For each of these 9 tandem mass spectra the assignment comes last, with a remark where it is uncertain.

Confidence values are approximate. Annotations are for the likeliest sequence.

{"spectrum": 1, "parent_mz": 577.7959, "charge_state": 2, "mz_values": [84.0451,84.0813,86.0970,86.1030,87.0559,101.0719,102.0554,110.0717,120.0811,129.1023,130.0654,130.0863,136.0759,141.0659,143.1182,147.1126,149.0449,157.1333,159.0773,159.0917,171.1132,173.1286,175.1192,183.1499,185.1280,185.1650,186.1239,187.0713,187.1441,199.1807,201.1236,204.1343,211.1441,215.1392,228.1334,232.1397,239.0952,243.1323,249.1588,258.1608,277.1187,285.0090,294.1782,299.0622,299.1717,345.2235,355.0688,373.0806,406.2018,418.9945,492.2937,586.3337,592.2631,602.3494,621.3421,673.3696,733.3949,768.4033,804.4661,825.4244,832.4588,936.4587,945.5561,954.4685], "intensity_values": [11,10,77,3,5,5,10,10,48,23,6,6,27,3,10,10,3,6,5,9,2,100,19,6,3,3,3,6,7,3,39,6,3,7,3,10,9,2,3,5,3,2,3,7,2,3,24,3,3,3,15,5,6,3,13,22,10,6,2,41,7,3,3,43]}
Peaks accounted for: 175.1192 [y1 +R], 232.1397 [y2 +G], 345.2235 [y3 +L], 492.2937 [y4 +F], 621.3421 [y5 +E], 768.4033 [y6 +F], 825.4244 [y7 +G], 954.4685 [y8 +E], 201.1236 [b2 +SL], 936.4587 [y8-H2O], 173.1286 [a2], 143.1182 [int(LG-CO)], 159.0773 [int(EG-CO)], 171.1132 [int(LG)], 187.0713 [int(EG)], 215.1392 [int(LE-CO)], 243.1323 [int(LE)], 277.1187 [int(FE)], 84.0451 [immonium E-H2O], 86.0970 [immonium L/I], 102.0554 [immonium E], 120.0811 [immonium F]
Peptide candidates:
1) SLEGFEFLGR | 99%
Stretches of unproven order: S1-L2

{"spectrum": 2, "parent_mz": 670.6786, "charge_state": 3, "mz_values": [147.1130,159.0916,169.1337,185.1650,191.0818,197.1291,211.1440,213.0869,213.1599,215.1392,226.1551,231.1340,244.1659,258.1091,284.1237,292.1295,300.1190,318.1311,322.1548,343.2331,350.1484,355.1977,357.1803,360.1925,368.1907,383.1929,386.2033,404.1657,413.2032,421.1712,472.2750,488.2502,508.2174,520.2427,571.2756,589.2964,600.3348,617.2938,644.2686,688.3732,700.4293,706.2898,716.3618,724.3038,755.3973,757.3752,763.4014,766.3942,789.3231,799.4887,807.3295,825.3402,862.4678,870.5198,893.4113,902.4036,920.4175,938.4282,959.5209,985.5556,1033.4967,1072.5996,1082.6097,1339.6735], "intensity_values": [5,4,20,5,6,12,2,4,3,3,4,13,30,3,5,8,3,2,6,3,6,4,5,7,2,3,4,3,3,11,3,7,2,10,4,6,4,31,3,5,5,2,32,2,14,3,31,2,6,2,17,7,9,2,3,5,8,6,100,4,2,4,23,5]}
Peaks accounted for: 147.1130 [y1 +K], 244.1659 [y2 +P], 343.2331 [y3 +V], 472.2750 [y4 +E], 600.3348 [y5 +Q], 763.4014 [y6 +Y], 862.4678 [y7 +V], 959.5209 [y8 +P], 1072.5996 [y9 +L], 350.1484 [b2 +YW], 508.2174 [b4 +GT], 724.3038 [b6 +SE], 825.3402 [b7 +T], 938.4282 [b8 +L], 226.1551 [y2-H2O], 706.2898 [b6-H2O], 807.3295 [b7-H2O], 920.4175 [b8-H2O], 1033.4967 [b9-H2O], 322.1548 [a2], 169.1337 [int(PV-CO)], 197.1291 [int(PV)], 211.1440 [int(LP)], 215.1392 [int(TL)], 258.1091 [int(QE)], 292.1295 [int(YQ)], 300.1190 [int(TSE-H2O)], 318.1311 [int(TSE)], 360.1925 [int(PVY)], 421.1712 [int(YQE)], 488.2502 [int(PVYQ)], 520.2427 [int(VYQE)], 617.2938 [int(PVYQE)], 716.3618 [int(PVYQEV)], 159.0916 [immonium W]
Peptide candidates:
1) YWGTSETLLPVYQEVPK | 99%
Specificity: one end was not made by the enzyme
Stretches of unproven order: Y1-W2, G3-T4, S5-E6

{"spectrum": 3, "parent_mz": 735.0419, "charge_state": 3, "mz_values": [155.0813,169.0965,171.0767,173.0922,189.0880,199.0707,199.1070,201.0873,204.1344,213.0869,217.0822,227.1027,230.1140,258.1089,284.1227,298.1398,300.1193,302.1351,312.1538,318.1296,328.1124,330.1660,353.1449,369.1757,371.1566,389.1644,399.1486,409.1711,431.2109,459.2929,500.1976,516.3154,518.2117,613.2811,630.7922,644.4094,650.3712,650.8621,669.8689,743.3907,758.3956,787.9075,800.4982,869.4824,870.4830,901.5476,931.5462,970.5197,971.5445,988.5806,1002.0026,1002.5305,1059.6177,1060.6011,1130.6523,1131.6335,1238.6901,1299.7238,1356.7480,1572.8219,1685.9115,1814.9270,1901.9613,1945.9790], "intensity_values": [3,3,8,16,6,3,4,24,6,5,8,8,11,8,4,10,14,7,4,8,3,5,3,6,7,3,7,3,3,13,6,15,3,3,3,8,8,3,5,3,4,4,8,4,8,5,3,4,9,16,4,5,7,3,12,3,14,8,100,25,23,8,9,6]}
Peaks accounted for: 204.1344 [y1 +K[Carbamidomethyl]], 516.3154 [y4 +PSK], 644.4094 [y5 +K], 800.4982 [y7 +GV], 901.5476 [y8 +T], 988.5806 [y9 +S], 1059.6177 [y10 +A], 1130.6523 [y11 +A], 1356.7480 [y13 +PE], 1572.8219 [y15 +SE], 1685.9115 [y16 +L], 201.0873 [b2 +AE], 302.1351 [b3 +T], 389.1644 [b4 +S], 518.2117 [b5 +E], 971.5445 [y9-NH3], 669.8689 [y13-H2O++], 284.1227 [b3-H2O], 371.1566 [b4-H2O], 500.1976 [b5-H2O], 613.2811 [b6-H2O], 173.0922 [a2], 171.0767 [int(TS-H2O)], 189.0880 [int(TS)], 199.0707 [int(SE-H2O)], 199.1070 [int(EP-CO)], 217.0822 [int(SE)], 227.1027 [int(EP)], 230.1140 [int(AAS)], 298.1398 [int(PEA)], 300.1193 [int(ETS-H2O)], 312.1538 [int(SEL-H2O)], 318.1296 [int(ETS)], 330.1660 [int(SEL)], 369.1757 [int(PEAA)], 431.2109 [int(TSEL)]
Peptide candidates:
1) AETSELSEPEAASTGVKPSKK[Carbamidomethyl] | 45%
2) AETSELSEPEAASTGVK[Carbamidomethyl]PSKK | 15%
3) AETSELSEPEAASTGVKPSK[Carbamidomethyl]K | 15%
4) another sequence or form | 25%

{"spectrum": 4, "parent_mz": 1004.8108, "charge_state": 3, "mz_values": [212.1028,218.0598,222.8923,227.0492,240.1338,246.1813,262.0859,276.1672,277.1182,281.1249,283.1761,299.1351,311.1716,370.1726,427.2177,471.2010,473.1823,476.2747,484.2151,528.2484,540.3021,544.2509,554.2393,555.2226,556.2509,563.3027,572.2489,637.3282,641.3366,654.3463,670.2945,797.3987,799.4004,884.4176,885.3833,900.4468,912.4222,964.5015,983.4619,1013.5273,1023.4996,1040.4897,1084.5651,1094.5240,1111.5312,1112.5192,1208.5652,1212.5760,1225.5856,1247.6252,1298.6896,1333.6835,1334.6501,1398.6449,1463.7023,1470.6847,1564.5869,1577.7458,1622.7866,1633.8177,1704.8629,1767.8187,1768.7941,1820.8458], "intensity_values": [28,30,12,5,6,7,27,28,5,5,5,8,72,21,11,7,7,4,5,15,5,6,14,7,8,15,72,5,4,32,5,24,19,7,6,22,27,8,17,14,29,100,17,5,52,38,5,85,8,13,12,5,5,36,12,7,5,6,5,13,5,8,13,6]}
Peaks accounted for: 276.1672 [y2 +TR], 528.2484 [y4 +HD], 641.3366 [y5 +L], 799.4004 [y7 +SA], 900.4468 [y8 +T], 1013.5273 [y9 +L], 1084.5651 [y10 +A], 1247.6252 [y11 +Y], 1463.7023 [y13 +SE], 1633.8177 [y15 +GL], 1704.8629 [y16 +A], 218.0598 [b2 +GC[Carbamidomethyl]], 471.2010 [b5-H2O]
Peptide candidates:
1) GC[Carbamidomethyl]IGTFEAQDLDAGLSEYALTSALHDTR picked at isotope +1 | 90%
Stretches of unproven order: G1-C2, I3-D12, G14-L15, S16-E17, S22-A23, H25-D26, T27-R28

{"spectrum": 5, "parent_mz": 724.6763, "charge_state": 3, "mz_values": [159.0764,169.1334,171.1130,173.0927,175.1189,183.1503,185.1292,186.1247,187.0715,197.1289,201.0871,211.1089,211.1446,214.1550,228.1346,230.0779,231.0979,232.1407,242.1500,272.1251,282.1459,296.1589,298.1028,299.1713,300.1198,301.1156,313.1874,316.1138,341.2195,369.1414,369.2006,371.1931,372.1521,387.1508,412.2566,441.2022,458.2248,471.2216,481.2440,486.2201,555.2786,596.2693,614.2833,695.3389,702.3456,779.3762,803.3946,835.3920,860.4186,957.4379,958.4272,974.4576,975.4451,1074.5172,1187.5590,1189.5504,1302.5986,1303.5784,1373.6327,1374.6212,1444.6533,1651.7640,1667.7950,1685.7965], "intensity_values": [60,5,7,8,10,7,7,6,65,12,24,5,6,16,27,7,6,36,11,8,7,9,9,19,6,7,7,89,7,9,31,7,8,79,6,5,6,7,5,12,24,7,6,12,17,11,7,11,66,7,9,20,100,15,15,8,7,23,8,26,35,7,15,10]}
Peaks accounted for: 175.1189 [y1 +R], 232.1407 [y2 +G], 369.2006 [y3 +H], 555.2786 [y4 +W], 702.3456 [y5 +F], 803.3946 [y6 +T], 860.4186 [y7 +G], 975.4451 [y8 +N[Deamidated]], 1074.5172 [y9 +V], 1303.5784 [y11 +DN], 1374.6212 [y12 +A], 187.0715 [b2 +DA], 316.1138 [b3 +E], 387.1508 [b4 +A], 486.2201 [b5 +V], 614.2833 [b6 +Q], 957.4379 [y8-H2O], 835.3920 [y15-NH3++], 298.1028 [b3-H2O], 369.1414 [b4-H2O], 596.2693 [b6-H2O], 159.0764 [a2], 458.2248 [a5], 171.1130 [int(AV)], 173.0927 [int(AE-CO)], 185.1292 [int(IA)], 201.0871 [int(AE)], 214.1550 [int(QI-CO)], 228.1346 [int(VQ)], 230.0779 [int(DN)], 242.1500 [int(QI)], 272.1251 [int(AEA)], 299.1713 [int(AVQ)], 301.1156 [int(ADN)], 313.1874 [int(QIA)], 341.2195 [int(VQI)], 371.1931 [int(AEAV)], 372.1521 [int(AADN)], 412.2566 [int(AVQI)]
Peptide candidates:
1) DAEAVQIAADNVN[Deamidated]GTFWHGR | 85%
2) another sequence or form | 15%
Stretches of unproven order: D1-A2, I7-A8, D10-N11

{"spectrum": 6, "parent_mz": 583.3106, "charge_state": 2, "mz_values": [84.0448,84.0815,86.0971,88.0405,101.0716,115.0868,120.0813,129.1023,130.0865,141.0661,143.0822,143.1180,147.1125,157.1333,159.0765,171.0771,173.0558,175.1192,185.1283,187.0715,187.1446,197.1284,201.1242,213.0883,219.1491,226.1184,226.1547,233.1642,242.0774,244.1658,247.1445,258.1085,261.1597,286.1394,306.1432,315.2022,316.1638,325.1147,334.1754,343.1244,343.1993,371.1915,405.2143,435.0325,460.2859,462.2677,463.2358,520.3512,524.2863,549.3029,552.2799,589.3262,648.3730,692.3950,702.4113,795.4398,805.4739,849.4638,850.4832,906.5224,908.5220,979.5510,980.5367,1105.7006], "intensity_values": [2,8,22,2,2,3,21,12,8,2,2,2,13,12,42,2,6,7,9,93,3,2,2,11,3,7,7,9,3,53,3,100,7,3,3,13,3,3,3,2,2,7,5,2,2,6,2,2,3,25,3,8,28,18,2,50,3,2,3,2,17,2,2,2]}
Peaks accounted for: 147.1125 [y1 +K], 244.1658 [y2 +P], 315.2022 [y3 +A], 462.2677 [y4 +F], 549.3029 [y5 +S], 648.3730 [y6 +V], 795.4398 [y7 +F], 908.5220 [y8 +L], 979.5510 [y9 +A], 187.0715 [b2 +DA], 258.1085 [b3 +A], 371.1915 [b4 +L], 129.1023 [y1-H2O], 130.0865 [y1-NH3], 226.1547 [y2-H2O], 88.0405 [a1], 159.0765 [a2], 343.1993 [a4], 115.0868 [int(AA-CO)], 143.0822 [int(AA)], 157.1333 [int(AL-CO)], 185.1283 [int(AL)], 219.1491 [int(FV-CO)], 233.1642 [int(LF-CO)], 247.1445 [int(FV)], 261.1597 [int(LF)], 306.1432 [int(SFA)], 316.1638 [int(FAP)], 334.1754 [int(FVS)], 405.2143 [int(VSFA)], 84.0815 [immonium K-NH3], 86.0971 [immonium L/I], 120.0813 [immonium F]
Peptide candidates:
1) DAALFVSFAPK | 90%
Stretches of unproven order: D1-A2

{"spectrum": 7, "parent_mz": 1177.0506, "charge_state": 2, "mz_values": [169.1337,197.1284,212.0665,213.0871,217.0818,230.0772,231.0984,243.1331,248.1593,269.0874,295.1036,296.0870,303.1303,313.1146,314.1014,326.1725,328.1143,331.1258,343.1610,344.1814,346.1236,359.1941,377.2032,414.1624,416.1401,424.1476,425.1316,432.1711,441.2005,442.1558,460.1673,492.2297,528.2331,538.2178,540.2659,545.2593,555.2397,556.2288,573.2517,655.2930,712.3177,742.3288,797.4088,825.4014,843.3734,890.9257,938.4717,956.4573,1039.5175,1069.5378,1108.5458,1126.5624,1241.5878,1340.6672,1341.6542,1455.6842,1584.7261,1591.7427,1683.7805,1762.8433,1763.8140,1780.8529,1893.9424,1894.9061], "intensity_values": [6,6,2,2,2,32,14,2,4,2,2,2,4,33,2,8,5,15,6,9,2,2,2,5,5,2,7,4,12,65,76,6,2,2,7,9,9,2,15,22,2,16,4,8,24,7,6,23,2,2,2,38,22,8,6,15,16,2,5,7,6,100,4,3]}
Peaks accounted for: 248.1593 [y2 +TK], 377.2032 [y3 +E], 492.2297 [y4 +D], 655.2930 [y5 +Y], 742.3288 [y6 +S], 843.3734 [y7 +T], 956.4573 [y8 +L], 1069.5378 [y9 +L], 1126.5624 [y10 +G], 1241.5878 [y11 +D], 1340.6672 [y12 +V], 1455.6842 [y13 +D], 1584.7261 [y14 +E], 1780.8529 [y16 +PV], 890.9257 [y16++], 1893.9424 [y17 +I], 230.0772 [b2 +ND], 331.1258 [b3 +T], 460.1673 [b4 +E], 573.2517 [b5 +I], 359.1941 [y3-H2O], 1108.5458 [y10-H2O], 1762.8433 [y16-H2O], 1763.8140 [y16-NH3], 938.4717 [y17-H2O++], 212.0665 [b2-H2O], 313.1146 [b3-H2O], 314.1014 [b3-NH3], 442.1558 [b4-H2O], 555.2397 [b5-H2O], 556.2288 [b5-NH3], 303.1303 [a3], 432.1711 [a4], 545.2593 [a5], 169.1337 [int(PV-CO)], 197.1284 [int(PV)], 213.0871 [int(TE-H2O)], 217.0818 [int(DT)], 231.0984 [int(TE)], 243.1331 [int(EI)], 326.1725 [int(PVE)], 328.1143 [int(DTE-H2O)], 344.1814 [int(TEI)], 346.1236 [int(DTE)], 441.2005 [int(PVED)], 540.2659 [int(PVEDV)]
Peptide candidates:
1) NDTEIPVEDVDGLLTSYDETK | 99%
Specificity: one end was not made by the enzyme
Stretches of unproven order: N1-D2, P6-V7, T20-K21

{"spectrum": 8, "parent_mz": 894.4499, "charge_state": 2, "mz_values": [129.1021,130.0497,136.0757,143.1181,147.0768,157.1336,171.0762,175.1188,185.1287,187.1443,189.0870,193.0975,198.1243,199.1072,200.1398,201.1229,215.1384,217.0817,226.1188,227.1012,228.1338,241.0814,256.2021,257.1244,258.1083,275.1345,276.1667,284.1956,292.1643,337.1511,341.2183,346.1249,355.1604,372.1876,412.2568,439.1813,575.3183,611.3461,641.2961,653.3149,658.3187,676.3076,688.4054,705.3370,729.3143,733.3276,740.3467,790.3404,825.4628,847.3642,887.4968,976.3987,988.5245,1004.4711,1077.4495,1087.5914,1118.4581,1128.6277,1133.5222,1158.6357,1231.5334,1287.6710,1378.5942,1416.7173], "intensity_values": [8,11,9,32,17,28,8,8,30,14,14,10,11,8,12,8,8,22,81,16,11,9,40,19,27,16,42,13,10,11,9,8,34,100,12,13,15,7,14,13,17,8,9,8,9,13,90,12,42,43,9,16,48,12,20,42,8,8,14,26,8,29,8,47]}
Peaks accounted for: 147.0768 [y1 +Q], 275.1345 [y2 +Q], 372.1876 [y3 +P], 284.1956 [b2 +[Carbamidomethyl]-LL], 341.2183 [b3 +G], 412.2568 [b4 +A], 575.3183 [b5 +Y], 688.4054 [b6 +L], 825.4628 [b7 +H], 988.5245 [b8 +Y], 1087.5914 [b9 +V], 1158.6357 [b10 +A], 1287.6710 [b11 +E], 1416.7173 [b12 +E], 130.0497 [y1-NH3], 257.1244 [y2-H2O], 258.1083 [y2-NH3], 355.1604 [y3-NH3], 143.1181 [a1], 256.2021 [a2], 198.1243 [int(PQ-CO)], 199.1072 [int(EP-CO)], 226.1188 [int(PQ)], 227.1012 [int(EP)], 136.0757 [immonium Y]
Peptide candidates:
1) [Carbamidomethyl]-LLGAYLHYVAEEPQQ | 75%
2) another sequence or form | 25%

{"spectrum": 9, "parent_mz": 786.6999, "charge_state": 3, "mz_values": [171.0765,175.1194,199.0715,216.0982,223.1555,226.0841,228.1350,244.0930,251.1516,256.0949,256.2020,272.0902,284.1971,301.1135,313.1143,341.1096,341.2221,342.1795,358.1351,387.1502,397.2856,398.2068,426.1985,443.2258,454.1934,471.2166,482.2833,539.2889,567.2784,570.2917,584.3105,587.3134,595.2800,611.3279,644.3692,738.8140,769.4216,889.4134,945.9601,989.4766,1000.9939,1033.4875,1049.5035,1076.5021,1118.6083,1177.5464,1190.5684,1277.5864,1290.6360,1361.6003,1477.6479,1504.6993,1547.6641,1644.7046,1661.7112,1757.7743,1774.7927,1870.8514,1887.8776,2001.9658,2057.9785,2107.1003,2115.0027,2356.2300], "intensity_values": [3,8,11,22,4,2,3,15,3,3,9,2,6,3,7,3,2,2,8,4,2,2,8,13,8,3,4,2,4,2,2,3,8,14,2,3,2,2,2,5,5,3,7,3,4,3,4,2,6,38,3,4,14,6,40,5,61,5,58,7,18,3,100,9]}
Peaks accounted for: 175.1194 [y1 +R], 482.2833 [y4 +LGH], 611.3279 [y5 +E], 595.2800 [y9++], 1361.6003 [y11 +GD], 738.8140 [y12++ +D], 1547.6641 [y13 +A], 1661.7112 [y14 +N], 1774.7927 [y15 +L], 1887.8776 [y16 +L], 1000.9939 [y17++ +L], 2057.9785 [y18 +G], 2115.0027 [y19 +G], 244.0930 [b2 +GE[Carbamidomethyl]], 301.1135 [b3 +G], 358.1351 [b4 +G], 471.2166 [b5 +L], 1757.7743 [y15-NH3], 1870.8514 [y16-NH3], 226.0841 [b2-H2O], 216.0982 [a2], 443.2258 [a5], 228.1350 [int(LN)], 284.1971 [int(GLL)]
Peptide candidates:
1) GE[Carbamidomethyl]GGLLLNADGDRFC[Carbamidomethyl]DELGHR | 40%
2) [Carbamidomethyl]-GEGGLLLNADGDRFC[Carbamidomethyl]DELGHR | 20%
3) another sequence or form | 40%

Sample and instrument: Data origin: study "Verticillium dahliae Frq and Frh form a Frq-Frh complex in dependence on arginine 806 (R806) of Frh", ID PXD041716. Sample source (organism): Verticillium dahliae JR2. Protease: trypsin. The instrument was Q Exactive HF. Peaks come from MaxQuant's processed lists, in which most multiply charged fragments are given as 1+.